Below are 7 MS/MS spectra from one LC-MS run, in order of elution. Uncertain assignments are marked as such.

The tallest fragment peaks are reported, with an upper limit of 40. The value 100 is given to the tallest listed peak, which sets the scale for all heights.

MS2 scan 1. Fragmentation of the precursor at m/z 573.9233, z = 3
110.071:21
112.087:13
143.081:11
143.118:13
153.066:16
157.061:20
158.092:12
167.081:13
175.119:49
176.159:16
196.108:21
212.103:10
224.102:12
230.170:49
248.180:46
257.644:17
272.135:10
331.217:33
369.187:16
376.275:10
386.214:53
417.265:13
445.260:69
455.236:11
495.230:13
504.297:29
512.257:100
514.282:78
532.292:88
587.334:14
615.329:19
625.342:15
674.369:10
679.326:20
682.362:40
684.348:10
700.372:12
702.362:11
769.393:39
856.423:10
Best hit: [+229.1629]-TNSM[+15.9949]SSSGLGS[+79.9663]PNR - 99%
Species: Homo sapiens
Fragment annotation: 512.257 [y5-H3PO4] | 532.292 [b3] | 514.282 [b3-H2O] | 445.260 [b2] | 386.214 [y3] | 175.119 [y1] | 230.170 [tag ion] | 682.362 [y7-H3PO4] | 769.393 [y8-H3PO4] | 331.217 [b1] | 504.297 [a3] | 679.326 [b4] | 615.329 [b4-CH4SO] | 369.187 [y3-NH3] | 625.342 [y6-H3PO4] | 417.265 [a2] | 112.087 [imm R-NH3] | 158.092 [y1-NH3] | 455.236 [y4-H3PO4] | 702.362 [b5-CH4SO] | 856.423 [y9-H3PO4] | 272.135 [y2-NH3] | 212.103 [internal PN]

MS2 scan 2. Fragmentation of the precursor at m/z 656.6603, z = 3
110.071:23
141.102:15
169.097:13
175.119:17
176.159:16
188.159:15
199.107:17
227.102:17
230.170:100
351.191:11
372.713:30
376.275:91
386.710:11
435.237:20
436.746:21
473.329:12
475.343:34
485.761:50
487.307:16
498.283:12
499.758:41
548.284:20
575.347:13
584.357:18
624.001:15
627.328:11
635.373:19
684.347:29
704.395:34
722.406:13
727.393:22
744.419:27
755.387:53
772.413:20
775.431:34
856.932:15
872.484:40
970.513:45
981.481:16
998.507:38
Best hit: [+229.1629]-EREGAPEPAS[+79.9663]C[+57.0215]VK[+229.1629] - 99%
Species: Homo sapiens
Fragment annotation: 230.170 [tag ion] | 376.275 [y1] | 755.387 [b5-NH3] | 970.513 [a7] | 499.758 [b7++] | 872.484 [y6-H3PO4] | 998.507 [b7] | 704.395 [y4-H3PO4] | 475.343 [y2] | 775.431 [y5-H3PO4] | 684.347 [b4-NH3] | 744.419 [a5] | 436.746 [y6-H3PO4++] | 435.237 [b6++] | 548.284 [b8++] | 772.413 [b5] | 635.373 [y3] | 227.102 [internal PE] | 199.107 [internal PE-CO] | 981.481 [b7-NH3] | 624.001 [parent-H3PO4+++] | 141.102 [internal AP-CO] | 169.097 [internal AP] | 498.283 [b2-NH3] | 386.710 [b5++] | 627.328 [b3-NH3] | 351.191 [b4++]

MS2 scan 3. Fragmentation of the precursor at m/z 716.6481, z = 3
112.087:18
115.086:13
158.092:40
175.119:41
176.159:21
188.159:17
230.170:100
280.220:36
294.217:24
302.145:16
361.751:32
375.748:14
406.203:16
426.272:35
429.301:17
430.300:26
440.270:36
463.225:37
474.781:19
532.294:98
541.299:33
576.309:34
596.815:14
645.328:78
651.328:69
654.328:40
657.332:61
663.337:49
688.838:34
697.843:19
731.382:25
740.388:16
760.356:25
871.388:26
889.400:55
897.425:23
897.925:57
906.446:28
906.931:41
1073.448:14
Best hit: [+229.1629]-K[+229.1629]YES[+79.9663]DEDS[+79.9663]LGSSGR - 99%
Species: Homo sapiens
Fragment annotation: 230.170 [tag ion] | 532.294 [b5-H3PO4++] | 645.328 [y7-H3PO4] | 889.400 [y9-H3PO4] | 175.119 [y1] | 158.092 [y1-NH3] | 654.328 [b7-H3PO4++] | 463.225 [y5] | 440.270 [b3++] | 576.309 [y6] | 760.356 [y8-H3PO4] | 294.217 [b1++] | 474.781 [b4-H3PO4++] | 112.087 [imm R-NH3] | 406.203 [y4] | 302.145 [y3-NH3] | 375.748 [b2++] | 596.815 [b6-H3PO4++]

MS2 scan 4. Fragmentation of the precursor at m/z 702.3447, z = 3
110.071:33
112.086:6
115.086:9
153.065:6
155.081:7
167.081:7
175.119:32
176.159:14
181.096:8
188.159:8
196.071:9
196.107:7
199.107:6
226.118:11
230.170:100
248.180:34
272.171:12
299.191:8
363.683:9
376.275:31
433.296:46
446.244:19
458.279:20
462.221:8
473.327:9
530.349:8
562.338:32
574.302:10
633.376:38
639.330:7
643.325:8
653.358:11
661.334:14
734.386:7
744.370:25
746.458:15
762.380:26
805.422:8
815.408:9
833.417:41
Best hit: [+229.1629]-AEGSSTASS[+79.9663]GSQLAEGK[+229.1629] - 50%; alternatively [+229.1629]-AEGSSTASSGS[+79.9663]QLAEGK[+229.1629] - 35%; alternatively [+229.1629]-AEGSSTAS[+79.9663]SGSQLAEGK[+229.1629] - 15%
The peaks do not settle the modification site.
Species: Homo sapiens
Fragment annotation for the first candidate: 230.170 [tag ion] | 433.296 [y2] | 833.417 [b7] | 633.376 [y4] | 562.338 [y3] | 376.275 [y1] | 762.380 [b6] | 744.370 [b6-H2O] | 746.458 [y5] | 661.334 [b5] | 574.302 [b4] | 815.408 [b7-H2O] | 805.422 [a7] | 643.325 [b5-H2O] | 734.386 [a6]

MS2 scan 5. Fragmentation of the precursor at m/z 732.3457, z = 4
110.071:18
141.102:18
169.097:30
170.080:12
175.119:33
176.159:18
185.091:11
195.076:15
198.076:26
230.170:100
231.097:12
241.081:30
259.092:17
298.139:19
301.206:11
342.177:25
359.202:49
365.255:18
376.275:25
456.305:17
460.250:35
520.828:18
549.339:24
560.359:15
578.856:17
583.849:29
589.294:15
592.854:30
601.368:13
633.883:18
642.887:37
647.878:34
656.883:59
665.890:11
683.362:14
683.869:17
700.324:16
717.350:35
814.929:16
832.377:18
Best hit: [+229.1629]-AAK[+229.1629]LS[+79.9663]EGSQPAEEEEDQETPSR - 95%
Species: Homo sapiens
Fragment annotation: 230.170 [tag ion] | 656.883 [b9-H3PO4++] | 359.202 [y3] | 460.250 [y4] | 717.350 [y6] | 175.119 [y1] | 592.854 [b8-H3PO4++] | 241.081 [internal EE-H2O] | 169.097 [internal PA] | 342.177 [y3-NH3] | 549.339 [b7-H3PO4++] | 298.139 [internal PAE] | 520.828 [b6-H3PO4++] | 832.377 [y7] | 365.255 [b3++] | 141.102 [internal PA-CO] | 456.305 [b5-H3PO4++] | 259.092 [internal EE] | 700.324 [y6-NH3] | 589.294 [y5] | 231.097 [internal ET] | 185.091 [internal PS] | 301.206 [b1]

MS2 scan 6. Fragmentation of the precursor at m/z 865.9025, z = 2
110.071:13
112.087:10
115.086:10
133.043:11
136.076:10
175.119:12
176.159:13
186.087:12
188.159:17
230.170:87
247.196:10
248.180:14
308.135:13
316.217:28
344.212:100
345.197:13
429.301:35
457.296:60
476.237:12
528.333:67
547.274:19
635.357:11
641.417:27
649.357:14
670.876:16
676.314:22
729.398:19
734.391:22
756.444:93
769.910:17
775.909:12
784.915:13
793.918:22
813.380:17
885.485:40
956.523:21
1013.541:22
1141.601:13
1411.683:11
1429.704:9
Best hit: [+229.1629]-NLALDEAGQRST[+79.9663]M[+15.9949] - 55%; alternatively [+229.1629]-NLALDEAGQRS[+79.9663]TM[+15.9949] - 40%
The peaks do not settle the modification site.
Species: Homo sapiens
Fragment annotation for the first candidate: 344.212 [b1] | 756.444 [b5] | 230.170 [tag ion] | 528.333 [b3] | 457.296 [b2] | 885.485 [b6] | 429.301 [a2] | 316.217 [a1] | 641.417 [b4] | 734.391 [b12-H3PO4++] | 1013.541 [b8] | 956.523 [b7] | 649.357 [b10++] | 1141.601 [b9] | 186.087 [internal GQ] | 112.087 [imm R-NH3]

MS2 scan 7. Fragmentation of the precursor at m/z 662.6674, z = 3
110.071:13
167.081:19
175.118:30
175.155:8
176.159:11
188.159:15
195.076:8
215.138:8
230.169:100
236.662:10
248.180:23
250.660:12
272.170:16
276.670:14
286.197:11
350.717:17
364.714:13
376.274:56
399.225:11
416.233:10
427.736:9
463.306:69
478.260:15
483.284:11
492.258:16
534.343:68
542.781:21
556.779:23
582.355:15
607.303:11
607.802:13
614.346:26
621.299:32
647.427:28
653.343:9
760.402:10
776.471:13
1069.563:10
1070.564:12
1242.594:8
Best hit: [+229.1629]-RNVES[+79.9663]GEEELASK[+229.1629] - 99%
Species: Homo sapiens
Fragment annotation: 230.169 [tag ion] | 463.306 [y2] | 534.343 [y3] | 376.274 [y1] | 621.299 [b9-H3PO4++] | 647.427 [y4] | 556.779 [b8-H3PO4++] | 492.258 [b7-H3PO4++] | 582.355 [b3-NH3] | 776.471 [y5] | 364.714 [b4++] | 250.660 [b2++] | 483.284 [b2-NH3] | 399.225 [b5-H3PO4++] | 427.736 [b6-H3PO4++]

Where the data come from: The sample under study is from Homo sapiens. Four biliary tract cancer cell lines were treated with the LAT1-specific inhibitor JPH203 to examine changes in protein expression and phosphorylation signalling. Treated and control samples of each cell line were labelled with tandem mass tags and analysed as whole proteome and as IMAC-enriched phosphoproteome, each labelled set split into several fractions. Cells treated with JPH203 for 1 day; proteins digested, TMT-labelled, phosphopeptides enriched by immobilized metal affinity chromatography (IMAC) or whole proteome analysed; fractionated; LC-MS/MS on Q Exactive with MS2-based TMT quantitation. The proteins underwent trypsin digestion. Source instrument: Q Exactive.